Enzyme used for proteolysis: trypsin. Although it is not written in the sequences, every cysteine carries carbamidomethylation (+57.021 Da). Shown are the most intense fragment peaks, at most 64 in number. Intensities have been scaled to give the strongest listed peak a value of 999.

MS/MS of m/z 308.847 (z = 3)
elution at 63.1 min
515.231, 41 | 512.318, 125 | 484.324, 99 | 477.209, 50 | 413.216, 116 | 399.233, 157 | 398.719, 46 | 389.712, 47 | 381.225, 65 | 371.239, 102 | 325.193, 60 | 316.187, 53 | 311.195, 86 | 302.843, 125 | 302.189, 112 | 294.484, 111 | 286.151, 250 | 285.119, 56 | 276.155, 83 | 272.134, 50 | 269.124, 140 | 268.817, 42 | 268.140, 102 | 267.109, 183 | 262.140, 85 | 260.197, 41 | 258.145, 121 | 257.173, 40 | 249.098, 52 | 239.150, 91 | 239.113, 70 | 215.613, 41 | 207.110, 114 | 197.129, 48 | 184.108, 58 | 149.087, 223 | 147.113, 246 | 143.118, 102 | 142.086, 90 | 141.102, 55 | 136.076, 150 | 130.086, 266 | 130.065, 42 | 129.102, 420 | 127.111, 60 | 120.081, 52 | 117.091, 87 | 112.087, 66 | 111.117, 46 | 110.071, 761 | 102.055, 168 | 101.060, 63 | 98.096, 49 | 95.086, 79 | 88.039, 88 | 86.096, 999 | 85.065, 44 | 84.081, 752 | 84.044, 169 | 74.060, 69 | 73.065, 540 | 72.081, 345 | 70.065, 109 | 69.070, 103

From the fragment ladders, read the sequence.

For the precursor at m/z 308.847 in charge state 3+, the neutral mass is 923.519 Da.

y series | from C-terminus | start H2O + H+ (19.018):
y1 147.113: +128.095 = K
y2 276.155: +129.042 = E
y3 413.216: +137.061 = H
Beyond the last y ion, up to the whole peptide (MH+): 511.31 = a stretch that the mass alone does not identify

Series: b; read from: N-terminus; start: a proton (1.007):
b2 286.151: +285.144 = maybe E + R, or V + W; order not shown
b3 399.233: +113.082 = L/I
b4 512.318: +113.085 = L/I
Last b ion to whole peptide (MH+, less water): 394.20 = a stretch that the mass alone does not identify

From these steps alone: <285.144>LLHEK. Read L as L or I.

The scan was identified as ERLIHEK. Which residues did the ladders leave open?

ER weighs 285.144, for the gap of 285.144.
The peptide's calculated mass is 923.519 Da.

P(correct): 95%
Fragment ions: y1^2 74.060, Imm-E-H2O 84.044, Imm-K-NH3 84.081, Imm-L/I 86.096, a1 102.055, Imm-H 110.071, Imm-R-NH3 112.087, y1-H2O 129.102, y1-NH3 130.086, y1 147.113, y3^2 207.110, int(HE-CO) 239.113, int(HE-H2O) 249.098, y2-H2O 258.145, int(HE) 267.109, b2-H2O 268.140, b2-NH3 269.124, y2 276.155, b2 286.151, precursor-H2O^3 302.843, b5-H2O^2 316.187, b5^2 325.193, a3 371.239, b3-H2O 381.225, b6^2 389.712, b3 399.233, y3 413.216, a4 484.324, b4 512.318